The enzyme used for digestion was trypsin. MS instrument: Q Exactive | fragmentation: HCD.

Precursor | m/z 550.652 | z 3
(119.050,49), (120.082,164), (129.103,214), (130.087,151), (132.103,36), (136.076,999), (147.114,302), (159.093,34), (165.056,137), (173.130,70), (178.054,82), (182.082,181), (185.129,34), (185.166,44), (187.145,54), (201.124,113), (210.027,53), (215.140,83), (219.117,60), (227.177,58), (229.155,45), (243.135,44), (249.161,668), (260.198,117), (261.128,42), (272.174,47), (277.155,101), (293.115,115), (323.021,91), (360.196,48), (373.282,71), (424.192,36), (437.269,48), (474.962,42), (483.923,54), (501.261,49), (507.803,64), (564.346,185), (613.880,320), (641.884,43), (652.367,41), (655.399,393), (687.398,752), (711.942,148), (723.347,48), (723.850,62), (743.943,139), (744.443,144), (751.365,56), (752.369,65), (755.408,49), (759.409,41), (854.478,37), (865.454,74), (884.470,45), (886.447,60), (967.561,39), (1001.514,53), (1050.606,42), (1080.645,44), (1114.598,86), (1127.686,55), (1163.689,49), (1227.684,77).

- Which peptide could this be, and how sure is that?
  YLM(+15.99)VLQLREDLLK
Posterior probability: 0.99
Alternative assignments: none

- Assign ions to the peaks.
  147.114 y1; 260.198 y2; 373.282 y3; 187.145 y3++; 507.803 y8++; 1127.686 y9; 564.346 y9++; 613.880 y10++; 687.398 y11++; 743.943 y12++; 277.155 b2; 424.192 b3; 129.103 y1-H2O; 130.087 y1-NH3; 655.399 y11-CH4SO++; 711.942 y12-CH4SO++; 360.196 b3-CH4SO; 249.161 a2; 227.177 int. LL; 261.128 int. LM(+15.99); 136.076 imm(Y); 744.443 y12++ isotope

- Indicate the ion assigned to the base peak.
  The peak at m/z 136.076 comes from imm(Y), that is, the immonium ion of tyrosine.

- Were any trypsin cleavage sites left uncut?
  1 found, after R8.

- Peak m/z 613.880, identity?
  m/z 613.880, ion y10++, the last 10 residues (VLQLREDLLK), charge 2+.